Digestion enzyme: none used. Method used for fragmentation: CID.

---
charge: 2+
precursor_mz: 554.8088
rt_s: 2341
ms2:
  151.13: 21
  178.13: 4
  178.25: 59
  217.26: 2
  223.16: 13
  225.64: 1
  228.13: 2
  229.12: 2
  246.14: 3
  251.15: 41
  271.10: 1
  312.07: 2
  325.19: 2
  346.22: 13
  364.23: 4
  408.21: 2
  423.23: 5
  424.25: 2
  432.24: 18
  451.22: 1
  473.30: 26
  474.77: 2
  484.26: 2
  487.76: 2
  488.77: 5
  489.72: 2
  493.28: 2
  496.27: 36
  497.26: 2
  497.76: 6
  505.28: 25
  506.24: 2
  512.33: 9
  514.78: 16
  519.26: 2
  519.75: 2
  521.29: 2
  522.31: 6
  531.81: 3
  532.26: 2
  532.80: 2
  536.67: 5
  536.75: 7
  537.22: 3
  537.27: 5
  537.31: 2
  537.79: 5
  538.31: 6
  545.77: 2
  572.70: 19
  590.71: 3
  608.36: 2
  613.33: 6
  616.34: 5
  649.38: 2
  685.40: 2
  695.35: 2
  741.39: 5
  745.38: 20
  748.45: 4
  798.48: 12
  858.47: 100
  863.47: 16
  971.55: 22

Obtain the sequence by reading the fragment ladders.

Given a precursor m/z of 554.8088 and a charge of 2+, the neutral mass equals 1107.603 Da.

y ladder, starting at 19.018 for water plus a proton, read from the C-terminus:
y2 246.14: +227.12 = a gap (could be A + R, or L/I + N, or Q + V, in either order)
y? 616.34: +370.20 = a stretch that the mass alone does not identify
y? 745.38: +129.04 = E
y? 858.47: +113.09 = L/I
y? 971.55: +113.08 = L/I
Subtracting the last y ion from MH+: 137.06 = H

b series, read from the N-terminus, starting from a proton (1.007):
b2 251.15: +250.14 = a gap (could be H + L/I, in either order)
b3 364.23: +113.08 = L/I
b4 493.28: +129.05 = E
b5 649.38: +156.10 = R
b6 748.45: +99.07 = V
b7 863.47: +115.02 = D
The whole peptide (MH+ - H2O) lies 227.13 above the last b ion, matching a gap (could be A + R, or L/I + N, or Q + V, in either order)

That gives HLLERVD(227.12 Da); these steps do not settle the rest. L = Leu or Ile.

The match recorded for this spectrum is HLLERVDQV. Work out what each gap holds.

227.12: QV, 227.127 by calculation
Its calculated mass is 1107.604 Da, and the precursor gives 1107.603.

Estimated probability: 0.99
Matched peaks:
  246.14 y2+
  616.34 y5+
  745.38 y6+
  858.47 y7+
  971.55 y8+
  251.15 b2+
  364.23 b3+
  493.28 b4+
  649.38 b5+
  748.45 b6+
  863.47 b7+
  432.24 b7++
  496.27 b8++
  228.13 y2-H2O+
  229.12 y2-NH3+
  346.22 b3-H2O+
  423.23 b7-H2O++
  487.76 b8-NH3++
  223.16 a2+